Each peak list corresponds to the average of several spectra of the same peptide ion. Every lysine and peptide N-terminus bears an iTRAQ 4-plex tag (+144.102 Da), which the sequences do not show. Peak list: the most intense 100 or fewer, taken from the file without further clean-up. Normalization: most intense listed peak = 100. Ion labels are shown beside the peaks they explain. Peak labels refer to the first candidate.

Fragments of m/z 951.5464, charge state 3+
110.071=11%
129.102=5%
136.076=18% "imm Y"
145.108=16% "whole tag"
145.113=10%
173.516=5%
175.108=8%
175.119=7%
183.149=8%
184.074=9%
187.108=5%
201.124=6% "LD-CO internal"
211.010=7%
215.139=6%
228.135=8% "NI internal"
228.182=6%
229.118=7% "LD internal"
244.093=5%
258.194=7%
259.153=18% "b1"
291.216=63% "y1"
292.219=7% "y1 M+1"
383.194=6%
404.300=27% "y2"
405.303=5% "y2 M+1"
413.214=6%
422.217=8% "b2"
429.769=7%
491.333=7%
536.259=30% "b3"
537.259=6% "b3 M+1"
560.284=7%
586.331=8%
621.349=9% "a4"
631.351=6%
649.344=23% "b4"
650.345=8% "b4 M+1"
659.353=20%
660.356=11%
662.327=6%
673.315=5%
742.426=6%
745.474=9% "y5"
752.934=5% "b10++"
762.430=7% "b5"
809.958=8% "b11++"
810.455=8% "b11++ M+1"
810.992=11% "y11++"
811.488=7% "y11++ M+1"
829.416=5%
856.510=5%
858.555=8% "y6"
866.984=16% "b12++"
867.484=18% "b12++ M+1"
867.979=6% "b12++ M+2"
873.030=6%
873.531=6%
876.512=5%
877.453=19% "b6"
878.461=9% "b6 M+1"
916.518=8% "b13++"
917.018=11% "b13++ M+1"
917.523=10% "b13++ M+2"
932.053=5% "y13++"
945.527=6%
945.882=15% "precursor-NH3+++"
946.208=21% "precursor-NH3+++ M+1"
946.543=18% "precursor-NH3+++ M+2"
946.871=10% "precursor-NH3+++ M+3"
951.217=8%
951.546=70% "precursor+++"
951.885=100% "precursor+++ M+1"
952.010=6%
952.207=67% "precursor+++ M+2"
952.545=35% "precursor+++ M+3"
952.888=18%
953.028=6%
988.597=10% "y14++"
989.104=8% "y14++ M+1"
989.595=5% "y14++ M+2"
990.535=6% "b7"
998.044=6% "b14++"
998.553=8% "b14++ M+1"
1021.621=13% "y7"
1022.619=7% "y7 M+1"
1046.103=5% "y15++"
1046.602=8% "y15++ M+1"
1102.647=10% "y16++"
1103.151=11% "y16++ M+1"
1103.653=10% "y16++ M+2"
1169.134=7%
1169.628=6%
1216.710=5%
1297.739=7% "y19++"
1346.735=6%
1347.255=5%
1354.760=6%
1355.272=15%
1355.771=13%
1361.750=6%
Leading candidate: NYNILDLLEKNNVYLNNLIK
Confidence in the match: 99%
Competing matches: nothing close
PTMs: only the fixed ones; Calculated mass: 2851.6173 Da; Order not shown by the fragments: L8-E9, N16-L18

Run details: Organism of origin: Plasmodium falciparum. Peptides were fragmented with HCD.